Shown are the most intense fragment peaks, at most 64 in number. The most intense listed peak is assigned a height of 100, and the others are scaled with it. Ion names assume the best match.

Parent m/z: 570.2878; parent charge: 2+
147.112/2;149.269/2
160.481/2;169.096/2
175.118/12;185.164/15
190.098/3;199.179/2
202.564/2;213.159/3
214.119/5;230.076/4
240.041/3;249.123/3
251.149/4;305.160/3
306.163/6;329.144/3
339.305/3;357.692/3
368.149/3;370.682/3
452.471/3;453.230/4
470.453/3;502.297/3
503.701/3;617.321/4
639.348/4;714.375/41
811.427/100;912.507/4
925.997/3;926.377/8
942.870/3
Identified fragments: 175.118 y1 +R, 502.297 y4 +VLD, 617.321 y5 +D, 714.375 y6 +P, 357.692 y6^2, 811.427 y7 +P, 214.119 b2 +VN, 329.144 b3 +D, 185.164 internal-VL-CO, 213.159 internal-VL, 230.076 internal-ND
Proposed peptide: VNDPPDVLDR (prob. 0.99)
Modifications: none | Cleavages seen: 6 of 9 | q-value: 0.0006 | Source protein: Interleukin enhancer-binding factor 3 (ILF3, Q12906) | Residues: 191-200

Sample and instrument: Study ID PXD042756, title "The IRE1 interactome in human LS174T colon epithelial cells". Biological source: Homo sapiens. Recorded for this sample: strain: LS174T; material: colon epithelial cell line. The protease used was trypsin. The mass spectrometer used for acquisition was Q Exactive. Fragments with a clear isotope pattern were recalculated as singly charged ions.